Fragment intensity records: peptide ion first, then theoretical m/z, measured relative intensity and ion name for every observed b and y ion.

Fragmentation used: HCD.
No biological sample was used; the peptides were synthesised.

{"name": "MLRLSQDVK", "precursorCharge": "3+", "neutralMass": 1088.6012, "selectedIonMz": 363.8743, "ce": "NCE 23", "productMz": [147.113, 245.132, 246.181, 301.178, 361.208, 401.233, 422.721, 423.246, 479.788, 489.267, 514.317, 576.299, 729.408, 844.435], "h": [11, 3, 42, 1, 3, 2, 8, 20, 100, 2, 2, 2, 1, 2], "label": ["y1", "b2", "y2", "b5^2", "y3", "b3", "b7^2", "y7^2", "y8^2", "y4", "b4", "y5", "b6", "b7"]}

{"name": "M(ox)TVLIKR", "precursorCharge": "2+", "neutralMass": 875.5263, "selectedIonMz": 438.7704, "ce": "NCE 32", "productMz": [175.119, 249.090, 303.214, 348.159, 416.298, 529.382, 628.450, 729.498], "h": [93, 34, 25, 10, 41, 100, 73, 28], "label": ["y1", "b2", "y2", "b3", "y3", "y4", "y5", "y6"]}

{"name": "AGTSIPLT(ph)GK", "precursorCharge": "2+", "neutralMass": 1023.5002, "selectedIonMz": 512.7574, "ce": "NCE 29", "productMz": [129.066, 147.113, 204.134, 230.114, 298.146, 317.146, 354.688, 385.148, 430.230, 498.232, 595.285, 708.369, 795.401, 878.402, 896.449], "h": [4, 8, 3, 8, 2, 5, 2, 3, 3, 2, 100, 14, 13, 4, 2], "label": ["b2", "y1", "y2", "b3", "y5^2", "b4", "y6^2", "y3", "b5", "y4", "y5", "y6", "y7", "b9", "y8"]}

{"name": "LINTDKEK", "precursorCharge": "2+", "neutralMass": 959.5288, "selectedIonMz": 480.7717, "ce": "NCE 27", "productMz": [147.113, 227.175, 341.218, 367.688, 404.250, 424.230, 519.277, 620.325, 734.368, 814.430, 847.452], "h": [9, 20, 3, 13, 4, 13, 4, 5, 100, 4, 10], "label": ["y1", "b2", "b3", "y6^2", "y3", "y7^2", "y4", "y5", "y6", "b7", "y7"]}

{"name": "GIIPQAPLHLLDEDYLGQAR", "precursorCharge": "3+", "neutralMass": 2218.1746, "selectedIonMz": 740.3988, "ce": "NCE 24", "productMz": [171.113, 284.197, 431.236, 544.320, 707.383, 715.357, 820.426, 822.410, 838.438, 855.944, 919.973, 951.453, 968.500, 1025.042, 1066.480, 1179.564], "h": [9, 11, 6, 3, 3, 1, 5, 3, 1, 7, 3, 3, 100, 6, 4, 3], "label": ["b2", "b3", "y4", "y5", "y6", "y12^2", "y14^2", "y7", "b15^2", "y15^2", "y16^2", "y8", "y17^2", "y18^2", "y9", "y10"]}

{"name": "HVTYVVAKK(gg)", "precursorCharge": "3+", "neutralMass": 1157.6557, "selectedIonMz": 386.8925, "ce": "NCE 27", "productMz": [237.135, 261.156, 280.182, 300.661, 338.182, 389.251, 460.288, 501.246, 559.356, 600.314, 658.425, 699.382, 770.420, 898.515], "h": [55, 15, 2, 2, 22, 14, 31, 100, 27, 62, 3, 7, 5, 1], "label": ["b2", "y1", "y4^2", "b5^2", "b3", "y2", "y3", "b4", "y4", "b5", "y5", "b6", "b7", "b8"]}

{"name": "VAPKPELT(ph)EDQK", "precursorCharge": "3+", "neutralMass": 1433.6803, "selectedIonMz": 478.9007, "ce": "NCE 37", "productMz": [147.113, 171.113, 275.171, 390.198, 519.241, 520.221, 1039.434], "h": [97, 100, 55, 28, 33, 19, 31], "label": ["y1", "b2", "y2", "y3", "y4", "y8^2", "y8"]}

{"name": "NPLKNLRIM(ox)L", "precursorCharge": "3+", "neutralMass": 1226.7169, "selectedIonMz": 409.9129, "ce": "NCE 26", "productMz": [132.102, 279.137, 325.187, 392.221, 418.759, 452.276, 453.282, 475.301, 508.818, 548.323, 548.818, 557.344, 661.407, 775.449, 903.544], "h": [73, 23, 13, 11, 30, 35, 10, 19, 59, 33, 87, 100, 16, 39, 24], "label": ["y1", "y2", "b3", "y3", "b7^2", "y7^2", "b4", "b8^2", "y8^2", "y4", "b9^2", "y9^2", "y5", "y6", "y7"]}

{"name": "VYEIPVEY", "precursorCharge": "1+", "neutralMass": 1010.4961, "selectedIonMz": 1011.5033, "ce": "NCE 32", "productMz": [182.081, 263.139, 311.124, 392.182, 410.192, 505.266, 507.245, 602.318, 620.329], "h": [3, 86, 22, 100, 7, 5, 84, 3, 7], "label": ["y1", "b2", "y2", "b3", "y3", "b4", "y4", "b5", "y5"]}

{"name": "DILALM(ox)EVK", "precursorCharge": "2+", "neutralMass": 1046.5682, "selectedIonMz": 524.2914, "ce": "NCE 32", "productMz": [147.113, 229.118, 246.181, 318.175, 342.202, 353.694, 375.224, 410.236, 413.239, 522.259, 526.324, 635.343, 673.359, 706.380, 819.464], "h": [9, 100, 12, 4, 26, 1, 9, 11, 9, 22, 1, 64, 5, 90, 89], "label": ["y1", "b2", "y2", "y5^2", "b3", "y6^2", "y3", "y7^2", "b4", "y4", "b5", "y5", "b6", "y6", "y7"]}

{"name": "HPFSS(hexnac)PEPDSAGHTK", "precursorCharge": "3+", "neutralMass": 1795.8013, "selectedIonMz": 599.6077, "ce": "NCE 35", "productMz": [147.113, 235.119, 248.160, 382.187, 385.219, 406.698, 442.241, 469.219, 513.278, 600.310, 664.802, 706.802, 812.390, 941.432, 1038.485], "h": [2, 100, 10, 4, 10, 4, 14, 2, 7, 32, 9, 2, 58, 2, 27], "label": ["y1", "b2", "y2", "b3", "y3", "y8^2", "y4", "b4", "y5", "y6", "y11^2", "b12^2", "y8", "y9", "y10"]}